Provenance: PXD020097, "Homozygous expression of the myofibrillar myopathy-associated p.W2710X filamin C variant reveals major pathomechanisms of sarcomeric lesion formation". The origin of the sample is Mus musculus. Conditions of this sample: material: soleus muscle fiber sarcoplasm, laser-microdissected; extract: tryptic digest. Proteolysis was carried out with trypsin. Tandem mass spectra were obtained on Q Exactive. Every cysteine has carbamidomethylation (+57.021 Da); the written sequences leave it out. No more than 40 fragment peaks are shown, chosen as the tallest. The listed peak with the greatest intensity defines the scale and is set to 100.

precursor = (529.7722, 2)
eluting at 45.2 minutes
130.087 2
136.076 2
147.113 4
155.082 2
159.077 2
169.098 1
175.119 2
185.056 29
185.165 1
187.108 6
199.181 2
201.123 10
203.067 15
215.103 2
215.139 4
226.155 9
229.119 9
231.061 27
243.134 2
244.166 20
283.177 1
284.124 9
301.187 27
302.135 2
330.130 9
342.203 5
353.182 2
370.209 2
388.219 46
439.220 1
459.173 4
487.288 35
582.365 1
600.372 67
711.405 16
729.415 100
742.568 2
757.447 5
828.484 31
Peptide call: DDVELVSGPK
ID confidence: almost certain
Modified residues: none; Share of listed intensity explained: 89%; Neutral mass: 1057.530 Da
Explained peaks: 729.415 is y7, 600.372 is y6, 388.219 is y4, 487.288 is y5, 828.484 is y8, 301.187 is y3, 231.061 is b2, 244.166 is y2, 711.405 is y7-H2O, 203.067 is a2, 201.123 is VE-CO internal, 226.155 is y2-H2O, 229.119 is VE internal, 330.130 is b3, 187.108 is VS internal, 342.203 is VEL internal, 459.173 is b4, 215.139 is EL-CO internal, 147.113 is y1, 243.134 is EL internal, 130.087 is y1-NH3, 155.082 is GP internal, 370.209 is y4-H2O, 215.103 is DV internal, 302.135 is a3, 582.365 is y6-H2O, 283.177 is y3-H2O, 169.098 is VS-H2O internal